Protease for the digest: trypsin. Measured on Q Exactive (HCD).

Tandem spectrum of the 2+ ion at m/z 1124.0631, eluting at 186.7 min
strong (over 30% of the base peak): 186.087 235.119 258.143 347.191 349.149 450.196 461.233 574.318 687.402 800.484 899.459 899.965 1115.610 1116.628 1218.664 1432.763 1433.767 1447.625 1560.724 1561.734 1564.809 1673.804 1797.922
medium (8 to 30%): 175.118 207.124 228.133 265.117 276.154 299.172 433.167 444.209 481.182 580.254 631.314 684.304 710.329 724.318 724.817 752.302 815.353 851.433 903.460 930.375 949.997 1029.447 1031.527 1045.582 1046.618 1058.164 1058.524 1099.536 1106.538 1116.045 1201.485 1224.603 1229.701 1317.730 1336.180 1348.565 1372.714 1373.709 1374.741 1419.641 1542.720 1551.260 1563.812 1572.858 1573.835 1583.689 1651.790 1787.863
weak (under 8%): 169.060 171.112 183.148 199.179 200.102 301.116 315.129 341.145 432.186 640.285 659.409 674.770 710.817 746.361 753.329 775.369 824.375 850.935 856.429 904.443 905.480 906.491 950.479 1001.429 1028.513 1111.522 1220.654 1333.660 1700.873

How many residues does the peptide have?
Length: 20 residues.

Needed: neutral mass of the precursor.
It comes to 2246.112 Da, via (m/z − 1.00728) × 2.

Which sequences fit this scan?
  ANYTPHMDVGDFVIIINAEK: 99%

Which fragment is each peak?
ion	m/z
y4	461.233
y16^2 M+1	899.965
y5	574.318
internal-PH	235.119
y16^2	899.459
b2	186.087
y6	687.402
y16	1797.922
y11	1218.664
y14 M+1	1564.809
b3	349.149
y13 M+1	1433.767
b14 M+1	1561.734
y13	1432.763
b15	1673.804
b13	1447.625
b4	450.196
y3	347.191
y2-H2O	258.143
b14	1560.724
y7	800.484
y14	1563.812
y9	1046.618
b7	815.353
b12	1348.565
internal-PHMD	481.182
y12	1317.730
b8	930.375
b9	1029.447
y2	276.154
internal-IN	228.133
b13^2 M+1	724.817
b6	684.304
b13^2	724.318
internal-YT	265.117
y18^2	1031.527
internal-INA	299.172
b11	1201.485
b14-H2O	1542.720
internal-PHMDV	580.254
a13	1419.641
y4-NH3	444.209
internal-PH-CO	207.124
b4-NH3	433.167
y17^2	949.997
y15	1700.873
internal-NAE	315.129
b2-NH3	169.060
b4-H2O	432.186
y15^2	850.935

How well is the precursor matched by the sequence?
Calc. m/z 1124.0594, error +3.3 ppm.